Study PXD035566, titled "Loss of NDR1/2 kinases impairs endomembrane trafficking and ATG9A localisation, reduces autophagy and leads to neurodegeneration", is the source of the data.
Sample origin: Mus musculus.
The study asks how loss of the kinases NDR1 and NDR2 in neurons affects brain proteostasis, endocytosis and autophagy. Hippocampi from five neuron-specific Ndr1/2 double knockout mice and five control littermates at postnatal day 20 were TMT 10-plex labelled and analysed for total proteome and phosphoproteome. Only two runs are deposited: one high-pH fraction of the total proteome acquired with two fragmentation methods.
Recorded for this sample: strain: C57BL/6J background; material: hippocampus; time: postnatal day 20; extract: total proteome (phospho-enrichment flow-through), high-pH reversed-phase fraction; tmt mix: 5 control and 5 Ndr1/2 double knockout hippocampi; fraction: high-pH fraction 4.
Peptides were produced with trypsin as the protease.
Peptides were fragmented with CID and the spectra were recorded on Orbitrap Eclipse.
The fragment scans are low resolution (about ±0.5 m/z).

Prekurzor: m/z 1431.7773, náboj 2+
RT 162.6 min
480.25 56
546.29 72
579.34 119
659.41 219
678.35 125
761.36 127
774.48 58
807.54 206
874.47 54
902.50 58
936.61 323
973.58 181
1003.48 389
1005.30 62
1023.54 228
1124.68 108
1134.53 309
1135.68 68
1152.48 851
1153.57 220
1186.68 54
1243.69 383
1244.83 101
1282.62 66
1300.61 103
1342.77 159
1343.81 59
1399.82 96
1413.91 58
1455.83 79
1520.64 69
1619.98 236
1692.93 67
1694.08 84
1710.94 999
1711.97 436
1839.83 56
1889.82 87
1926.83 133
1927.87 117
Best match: (+229.16)-YSVVEESEPGTLVGNVAQDLGLK(+229.16), 99%
PTMs: a TMT 6/10/11-plex tag on the N-terminus and a TMT 6/10/11-plex tag on K23
Matched intensity: 82%
Bond coverage: 15 of 22
From protein: Protocadherin gamma-C5 (Pcdhgc5, Q91XW9)
Species: Mus musculus
Fragment assignments: [(480.25, "b2"), (546.29, "y3"), (579.34, "b3"), (659.41, "y4"), (678.35, "b4"), (774.48, "y5"), (807.54, "b5 or y14^2"), (902.50, "y6"), (936.61, "b6"), (973.58, "y7"), (1023.54, "b7"), (1124.68, "a8"), (1134.53, "b8-H2O"), (1135.68, "b8-H2O isotope"), (1152.48, "b8"), (1153.57, "b8 isotope"), (1186.68, "y9"), (1243.69, "y10"), (1244.83, "y10 isotope"), (1342.77, "y11"), (1343.81, "y11 isotope"), (1455.83, "y12"), (1520.64, "b12"), (1619.98, "b13"), (1692.93, "y15-H2O"), (1710.94, "y15"), (1711.97, "y15 isotope"), (1889.82, "b16")]